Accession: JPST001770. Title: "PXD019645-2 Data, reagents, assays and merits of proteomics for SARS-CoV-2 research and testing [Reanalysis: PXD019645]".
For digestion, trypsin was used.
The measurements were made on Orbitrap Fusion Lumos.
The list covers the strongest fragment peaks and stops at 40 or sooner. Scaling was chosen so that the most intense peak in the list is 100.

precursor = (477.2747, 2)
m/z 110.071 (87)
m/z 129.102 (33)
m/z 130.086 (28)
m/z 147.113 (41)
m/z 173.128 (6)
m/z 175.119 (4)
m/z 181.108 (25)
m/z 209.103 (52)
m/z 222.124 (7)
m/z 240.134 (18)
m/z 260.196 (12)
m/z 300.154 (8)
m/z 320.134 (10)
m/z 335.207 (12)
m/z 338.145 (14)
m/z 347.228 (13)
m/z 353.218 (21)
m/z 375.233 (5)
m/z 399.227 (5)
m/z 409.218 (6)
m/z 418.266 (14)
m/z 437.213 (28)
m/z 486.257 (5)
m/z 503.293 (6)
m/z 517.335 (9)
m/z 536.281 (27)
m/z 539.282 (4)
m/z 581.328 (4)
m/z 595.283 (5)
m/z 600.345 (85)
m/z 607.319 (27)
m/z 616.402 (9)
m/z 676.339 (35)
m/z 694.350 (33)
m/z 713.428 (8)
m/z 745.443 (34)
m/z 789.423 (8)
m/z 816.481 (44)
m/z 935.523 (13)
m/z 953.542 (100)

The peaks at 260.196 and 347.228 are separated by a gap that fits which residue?
Taking the difference yields 87.032, in agreement with serine (S), residue mass 87.032.

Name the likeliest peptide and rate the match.
HAEVVASIK
Confidence in the match: 0.99
Not ruled out: nothing close

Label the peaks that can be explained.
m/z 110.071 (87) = imm(H)
m/z 129.102 (33) = y1-H2O
m/z 130.086 (28) = y1-NH3
m/z 147.113 (41) = y1
m/z 173.128 (6) = ?
m/z 175.119 (4) = ?
m/z 181.108 (25) = a2
m/z 209.103 (52) = b2
m/z 222.124 (7) = ?
m/z 240.134 (18) = ?
m/z 260.196 (12) = y2
m/z 300.154 (8) = int(AEV)
m/z 320.134 (10) = b3-H2O
m/z 335.207 (12) = ?
m/z 338.145 (14) = b3
m/z 347.228 (13) = y3
m/z 353.218 (21) = ?
m/z 375.233 (5) = ?
m/z 399.227 (5) = ?
m/z 409.218 (6) = a4
m/z 418.266 (14) = y4
m/z 437.213 (28) = b4
m/z 486.257 (5) = ?
m/z 503.293 (6) = ?
m/z 517.335 (9) = y5
m/z 536.281 (27) = b5
m/z 539.282 (4) = ?
m/z 581.328 (4) = ?
m/z 595.283 (5) = ?
m/z 600.345 (85) = ?
m/z 607.319 (27) = b6
m/z 616.402 (9) = y6
m/z 676.339 (35) = b7-H2O
m/z 694.350 (33) = b7
m/z 713.428 (8) = ?
m/z 745.443 (34) = y7
m/z 789.423 (8) = b8-H2O
m/z 816.481 (44) = y8
m/z 935.523 (13) = ?
m/z 953.542 (100) = parent

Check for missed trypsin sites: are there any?
None present.

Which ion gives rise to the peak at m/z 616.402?
The peak at m/z 616.402 is assigned to y6, which represents the last 6 residues (VVASIK), charge 1+.

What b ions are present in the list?
b2, b3, b4, b5, b6 and b7.

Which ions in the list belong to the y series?
y1, y2, y3, y4, y5, y6, y7 and y8.